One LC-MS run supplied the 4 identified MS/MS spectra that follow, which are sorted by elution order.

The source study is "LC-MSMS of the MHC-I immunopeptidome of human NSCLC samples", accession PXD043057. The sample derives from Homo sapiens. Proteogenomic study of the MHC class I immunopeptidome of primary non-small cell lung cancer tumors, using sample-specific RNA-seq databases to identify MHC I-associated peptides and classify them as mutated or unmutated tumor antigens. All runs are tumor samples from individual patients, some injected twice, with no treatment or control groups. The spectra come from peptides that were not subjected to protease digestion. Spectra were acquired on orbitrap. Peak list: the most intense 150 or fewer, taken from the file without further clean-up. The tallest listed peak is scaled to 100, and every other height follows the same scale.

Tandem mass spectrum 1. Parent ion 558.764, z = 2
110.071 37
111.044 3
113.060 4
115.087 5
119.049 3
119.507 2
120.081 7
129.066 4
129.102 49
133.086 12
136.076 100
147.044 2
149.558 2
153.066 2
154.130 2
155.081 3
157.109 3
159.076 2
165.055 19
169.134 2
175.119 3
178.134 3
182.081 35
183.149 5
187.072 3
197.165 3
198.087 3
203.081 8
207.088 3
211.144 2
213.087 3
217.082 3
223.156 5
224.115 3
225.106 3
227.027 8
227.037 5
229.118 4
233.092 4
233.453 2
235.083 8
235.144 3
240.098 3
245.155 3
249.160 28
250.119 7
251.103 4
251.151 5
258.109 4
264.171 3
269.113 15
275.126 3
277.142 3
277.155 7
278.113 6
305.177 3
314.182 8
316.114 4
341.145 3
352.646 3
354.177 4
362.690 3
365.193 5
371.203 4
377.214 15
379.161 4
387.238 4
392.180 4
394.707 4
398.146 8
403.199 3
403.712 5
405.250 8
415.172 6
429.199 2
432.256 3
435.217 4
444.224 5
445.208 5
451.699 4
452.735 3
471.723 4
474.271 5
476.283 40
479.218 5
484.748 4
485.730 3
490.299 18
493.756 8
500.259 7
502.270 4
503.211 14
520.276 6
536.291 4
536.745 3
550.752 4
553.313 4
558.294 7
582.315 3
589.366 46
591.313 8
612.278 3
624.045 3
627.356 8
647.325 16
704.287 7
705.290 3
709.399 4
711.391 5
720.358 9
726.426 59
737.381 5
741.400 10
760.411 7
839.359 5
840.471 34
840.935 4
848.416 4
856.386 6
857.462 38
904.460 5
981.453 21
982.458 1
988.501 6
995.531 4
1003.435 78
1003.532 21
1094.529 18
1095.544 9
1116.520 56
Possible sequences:
1) KYLDAEQSY - 0.99
Cleavages seen: 6 of 8
Fragment matches:
* 136.076 = imm. Y
* 1116.520 = p
* 182.081 = y1
* 269.113 = y2
* 720.358 = b6
* 591.313 = b5
* 405.250 = b3
* 520.276 = b4
* 848.416 = b7
* 387.238 = b3-H2O
* 251.103 = y2-H2O
* 502.270 = b4-H2O
* 379.161 = y3-H2O
* 264.171 = a2
Probably mixed in: IYNHITTRV, 2+, precursor 558.81. Ions: b2 277.155, y4 476.283, y5 589.366, y6 726.426, y7 840.471, y8 1003.532

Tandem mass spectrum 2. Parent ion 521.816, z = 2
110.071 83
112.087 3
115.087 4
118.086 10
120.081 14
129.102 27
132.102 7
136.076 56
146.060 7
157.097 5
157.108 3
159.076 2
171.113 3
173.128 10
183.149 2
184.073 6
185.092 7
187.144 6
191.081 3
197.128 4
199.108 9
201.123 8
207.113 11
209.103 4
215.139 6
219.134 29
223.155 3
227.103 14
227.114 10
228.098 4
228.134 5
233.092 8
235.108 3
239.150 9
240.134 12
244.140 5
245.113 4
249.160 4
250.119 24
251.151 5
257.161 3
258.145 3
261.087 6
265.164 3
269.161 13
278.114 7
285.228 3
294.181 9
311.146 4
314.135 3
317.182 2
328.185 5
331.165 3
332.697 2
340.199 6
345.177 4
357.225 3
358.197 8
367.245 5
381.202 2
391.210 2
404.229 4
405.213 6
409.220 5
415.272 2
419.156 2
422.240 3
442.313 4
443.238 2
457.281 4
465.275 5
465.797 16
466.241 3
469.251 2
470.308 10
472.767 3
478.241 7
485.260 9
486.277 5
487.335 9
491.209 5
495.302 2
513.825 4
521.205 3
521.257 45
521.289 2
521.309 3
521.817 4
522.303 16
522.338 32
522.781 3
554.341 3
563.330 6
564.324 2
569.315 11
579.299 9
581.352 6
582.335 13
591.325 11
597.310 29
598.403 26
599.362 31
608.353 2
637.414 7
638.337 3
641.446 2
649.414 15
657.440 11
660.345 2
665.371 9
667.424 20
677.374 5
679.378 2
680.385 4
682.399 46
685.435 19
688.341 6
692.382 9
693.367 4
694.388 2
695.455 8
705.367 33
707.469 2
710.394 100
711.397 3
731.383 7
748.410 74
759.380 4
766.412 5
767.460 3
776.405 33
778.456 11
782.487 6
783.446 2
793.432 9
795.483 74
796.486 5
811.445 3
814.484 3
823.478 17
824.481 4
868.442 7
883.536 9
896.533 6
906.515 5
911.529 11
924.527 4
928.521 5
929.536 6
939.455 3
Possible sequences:
1) SRILKSPEI - 0.90
Cleavages seen: 7 of 8
Fragment matches:
* 598.403 = b5
* 667.424 = b6-H2O
* 685.435 = b6
* 657.440 = a6
* 911.529 = b8
* 227.114 = b2-NH3
* 470.308 = b4
* 883.536 = a8
* 358.197 = y3
* 132.102 = y1
* 782.487 = b7
* 340.199 = b3-NH3
* 244.140 = b2
* 442.313 = a4
* 521.817 = p²⁺
* 112.087 = imm. R-NH3
* 357.225 = b3
Probably mixed in: LPRQSQITV, 2+, precursor 521.31. Ions: y1 118.086, y2 219.134, b3 367.245, b4 495.302, b5 582.335, b6 710.394, b7 823.478, b8 924.527, y8 928.521

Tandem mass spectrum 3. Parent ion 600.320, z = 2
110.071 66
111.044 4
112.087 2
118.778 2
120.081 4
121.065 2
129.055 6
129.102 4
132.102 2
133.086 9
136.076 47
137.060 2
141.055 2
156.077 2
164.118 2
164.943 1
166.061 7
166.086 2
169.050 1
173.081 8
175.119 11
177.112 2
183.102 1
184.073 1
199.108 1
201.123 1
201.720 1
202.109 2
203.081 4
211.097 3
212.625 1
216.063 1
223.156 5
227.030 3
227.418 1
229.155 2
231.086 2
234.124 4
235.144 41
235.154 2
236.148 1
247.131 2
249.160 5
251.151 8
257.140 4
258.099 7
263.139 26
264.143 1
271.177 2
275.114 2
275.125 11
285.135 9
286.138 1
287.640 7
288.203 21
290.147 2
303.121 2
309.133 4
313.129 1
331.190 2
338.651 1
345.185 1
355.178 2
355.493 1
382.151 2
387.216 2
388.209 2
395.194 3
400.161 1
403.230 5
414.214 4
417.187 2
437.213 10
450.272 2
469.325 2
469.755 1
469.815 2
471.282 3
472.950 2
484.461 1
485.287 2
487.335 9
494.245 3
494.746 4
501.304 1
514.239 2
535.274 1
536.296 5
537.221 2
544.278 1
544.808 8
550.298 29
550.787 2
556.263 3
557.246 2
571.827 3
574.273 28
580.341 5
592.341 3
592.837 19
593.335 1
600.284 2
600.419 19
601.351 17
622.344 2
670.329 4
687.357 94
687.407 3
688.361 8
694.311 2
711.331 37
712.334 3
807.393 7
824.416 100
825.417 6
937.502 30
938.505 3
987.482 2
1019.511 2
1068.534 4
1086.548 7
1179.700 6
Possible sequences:
1) VYIHHFDRI - 0.99
Cleavages seen: 8 of 8
Fragment matches:
* 824.416 = y6
* 687.357 = y5
* 110.071 = imm. H
* 136.076 = imm. Y
* 235.144 = a2
* 937.502 = y7
* 550.298 = y4
* 263.139 = b2
* 288.203 = y2
* 275.125 = internal HH
* 285.135 = internal HF
* 251.151 = internal IH
* 688.361 = y5 iso1
* 807.393 = y6-NH3
* 825.417 = y6 iso1
* 223.156 = internal IH-CO
* 403.230 = y3
* 257.140 = internal HF-CO
* 414.214 = internal YIH
* 1068.534 = b8
* 670.329 = y5-NH3
* 120.081 = imm. F
* 556.263 = internal HFDR
* 938.505 = y7 iso1
* 388.209 = internal IHH
* 247.131 = internal HH-CO
* 132.102 = y1
* 112.087 = imm. R-NH3
* 271.177 = y2-NH3
* 537.221 = internal HHFD
* 550.787 = y8²⁺
* 400.161 = internal HFD
* 286.138 = internal HF iso1
* 535.274 = internal IHHF
* 236.148 = a2 iso1
* 264.143 = b2 iso1

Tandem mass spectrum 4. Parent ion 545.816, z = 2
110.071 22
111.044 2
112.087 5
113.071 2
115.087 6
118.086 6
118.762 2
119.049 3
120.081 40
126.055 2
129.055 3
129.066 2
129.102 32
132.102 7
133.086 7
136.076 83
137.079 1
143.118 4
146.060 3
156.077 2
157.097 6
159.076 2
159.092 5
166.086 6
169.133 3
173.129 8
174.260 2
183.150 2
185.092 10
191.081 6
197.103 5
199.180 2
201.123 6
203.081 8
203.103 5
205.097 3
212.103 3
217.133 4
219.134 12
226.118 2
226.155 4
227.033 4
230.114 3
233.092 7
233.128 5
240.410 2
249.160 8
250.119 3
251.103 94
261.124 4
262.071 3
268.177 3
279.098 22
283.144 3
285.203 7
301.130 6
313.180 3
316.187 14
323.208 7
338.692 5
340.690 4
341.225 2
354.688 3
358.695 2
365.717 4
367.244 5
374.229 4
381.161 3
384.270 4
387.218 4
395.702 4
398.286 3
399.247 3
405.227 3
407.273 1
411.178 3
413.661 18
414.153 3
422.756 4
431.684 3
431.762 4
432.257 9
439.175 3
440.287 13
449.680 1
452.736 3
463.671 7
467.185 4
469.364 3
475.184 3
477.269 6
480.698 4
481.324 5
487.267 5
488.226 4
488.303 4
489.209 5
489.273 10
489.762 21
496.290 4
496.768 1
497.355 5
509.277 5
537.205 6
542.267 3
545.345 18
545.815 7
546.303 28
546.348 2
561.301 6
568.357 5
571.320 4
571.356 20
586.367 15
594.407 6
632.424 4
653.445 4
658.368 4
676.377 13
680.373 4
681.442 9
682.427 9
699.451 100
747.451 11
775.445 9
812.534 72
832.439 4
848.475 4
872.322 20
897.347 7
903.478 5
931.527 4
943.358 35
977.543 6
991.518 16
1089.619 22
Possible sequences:
1) DYIKRVPSI - 0.99
Cleavages seen: 8 of 8
Fragment matches:
* 699.451 = y6
* 251.103 = a2
* 136.076 = imm. Y
* 812.534 = y7
* 279.098 = b2
* 571.356 = y5
* 316.187 = y3
* 676.377 = b5
* 219.134 = y2
* 747.451 = a6
* 185.092 = internal PS
* 681.442 = y6-H2O
* 775.445 = b6
* 682.427 = y6-NH3
* 132.102 = y1
* 545.815 = p²⁺
* 285.203 = internal KR
* 201.123 = y2-H2O
* 157.097 = internal PS-CO
* 497.355 = internal IKRV
* 338.692 = b5²⁺
* 112.087 = imm. R-NH3
* 481.324 = internal KRVP
* 488.303 = y8²⁺
* 658.368 = b5-H2O
* 384.270 = internal KRV
* 398.286 = internal IKR
* 341.225 = y6-H2O²⁺
* 137.079 = imm. Y iso1